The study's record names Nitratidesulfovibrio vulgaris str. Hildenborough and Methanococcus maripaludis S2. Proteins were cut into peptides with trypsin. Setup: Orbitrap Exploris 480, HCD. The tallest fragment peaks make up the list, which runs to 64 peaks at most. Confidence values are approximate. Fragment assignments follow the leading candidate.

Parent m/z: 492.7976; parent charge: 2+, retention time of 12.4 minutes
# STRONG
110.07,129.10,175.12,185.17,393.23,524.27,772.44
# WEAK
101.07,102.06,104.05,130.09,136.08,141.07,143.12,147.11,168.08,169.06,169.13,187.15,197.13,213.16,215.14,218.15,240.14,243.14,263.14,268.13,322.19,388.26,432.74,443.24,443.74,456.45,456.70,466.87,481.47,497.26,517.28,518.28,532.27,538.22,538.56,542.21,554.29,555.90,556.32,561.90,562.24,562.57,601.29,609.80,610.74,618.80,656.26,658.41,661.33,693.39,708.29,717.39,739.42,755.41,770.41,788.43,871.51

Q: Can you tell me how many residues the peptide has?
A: 10 amino acid residues.

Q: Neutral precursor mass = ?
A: 983.581 Da, i.e. (m/z − 1.00728) × 2.

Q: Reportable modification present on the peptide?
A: No reportable modification.

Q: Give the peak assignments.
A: 147.11 = y1+ +K, 218.15 = y2+ +A, 388.26 = y4+ +GI, 772.44 = y8+, 871.51 = y9+ +V, 213.16 = b2+ +IV, 129.10 = y1-H2O+, 130.09 = y1-NH3+, 755.41 = y8-NH3+, 185.17 = a2+

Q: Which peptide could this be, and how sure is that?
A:
#1 IVNNGVGIAK (confident)

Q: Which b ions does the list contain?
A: b2.

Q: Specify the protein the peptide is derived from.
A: Selenide, water dikinase (selD, P60820, Methanococcus maripaludis), residues 316 to 325.

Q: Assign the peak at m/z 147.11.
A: m/z 147.11 is due to y1+, that is, the last residue (K), charge 1+.

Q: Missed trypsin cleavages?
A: No, none.